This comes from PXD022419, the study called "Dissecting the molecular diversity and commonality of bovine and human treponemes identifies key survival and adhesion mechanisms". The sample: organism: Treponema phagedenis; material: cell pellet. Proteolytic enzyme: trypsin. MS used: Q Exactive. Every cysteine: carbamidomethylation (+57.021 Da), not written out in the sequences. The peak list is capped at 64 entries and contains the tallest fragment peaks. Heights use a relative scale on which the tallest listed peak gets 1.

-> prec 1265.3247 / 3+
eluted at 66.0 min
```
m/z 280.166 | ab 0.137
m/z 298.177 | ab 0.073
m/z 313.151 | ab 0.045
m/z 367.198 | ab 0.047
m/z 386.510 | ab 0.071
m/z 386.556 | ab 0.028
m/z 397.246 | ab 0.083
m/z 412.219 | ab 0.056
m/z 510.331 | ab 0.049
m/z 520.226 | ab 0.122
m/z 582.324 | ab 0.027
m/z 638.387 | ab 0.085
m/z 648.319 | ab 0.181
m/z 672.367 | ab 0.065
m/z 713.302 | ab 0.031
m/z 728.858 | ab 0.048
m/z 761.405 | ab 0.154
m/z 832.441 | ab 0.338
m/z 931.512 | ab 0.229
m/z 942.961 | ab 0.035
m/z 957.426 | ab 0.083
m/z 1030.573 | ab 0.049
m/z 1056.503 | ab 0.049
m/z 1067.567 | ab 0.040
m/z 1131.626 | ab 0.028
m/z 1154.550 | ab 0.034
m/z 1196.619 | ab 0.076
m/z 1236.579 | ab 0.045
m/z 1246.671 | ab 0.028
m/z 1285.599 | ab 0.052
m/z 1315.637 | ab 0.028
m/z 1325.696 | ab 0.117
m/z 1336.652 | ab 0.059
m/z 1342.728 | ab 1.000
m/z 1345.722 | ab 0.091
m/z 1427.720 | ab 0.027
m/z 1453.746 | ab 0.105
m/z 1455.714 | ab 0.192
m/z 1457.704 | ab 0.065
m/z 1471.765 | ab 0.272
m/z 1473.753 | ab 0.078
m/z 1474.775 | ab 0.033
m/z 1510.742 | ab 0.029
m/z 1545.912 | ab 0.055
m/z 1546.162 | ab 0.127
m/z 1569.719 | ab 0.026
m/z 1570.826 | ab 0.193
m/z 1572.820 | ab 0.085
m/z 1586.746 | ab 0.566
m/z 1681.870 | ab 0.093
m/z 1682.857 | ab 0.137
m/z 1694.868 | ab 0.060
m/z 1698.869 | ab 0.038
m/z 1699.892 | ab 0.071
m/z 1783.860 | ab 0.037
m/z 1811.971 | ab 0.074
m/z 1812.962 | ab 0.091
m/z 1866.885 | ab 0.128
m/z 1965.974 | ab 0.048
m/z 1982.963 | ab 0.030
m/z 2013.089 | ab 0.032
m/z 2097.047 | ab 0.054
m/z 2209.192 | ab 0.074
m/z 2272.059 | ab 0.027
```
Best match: IGMTQVFNEQGHLMPVTVIQVEPNTVVALKDEEK, probability 90%
PTMs: none | Elemental formula: C167H273N43O53S2 | Calculated mass: 3792.9430 Da | Precursor error: +2.4 ppm | Matched intensity: 71% | Source protein: Large ribosomal subunit protein uL3 (rplC, A0A0B7H2S9) | Protein positions: 9-42 | Order taken from the database: I1-L13, P15-V18, P23-N24, D31-K34
Fragment assignments:
  520.226 y4
  648.319 y5
  761.405 y6
  832.441 y7
  931.512 y8
  1030.573 y9
  1131.626 y10
  1342.728 y12
  1471.765 y13
  1570.826 y14
  1698.869 y15
  1811.971 y16
  1455.714 b13
  1586.746 b14
  1982.963 b18
  1325.696 y12-NH3
  1453.746 y13-H2O
  1681.870 y15-NH3
  1569.719 b14-NH3
  1866.885 b17-NH3
  1965.974 b18-NH3
  1427.720 a13
  280.166 internal-PVT-H2O
  298.177 internal-PVT
  313.151 internal-PNT
  397.246 internal-PVTV
  412.219 internal-PNTV
  510.331 internal-PVTVI
  582.324 internal-PNTVVA
  638.387 internal-PVTVIQ
  1812.962 y16 M+1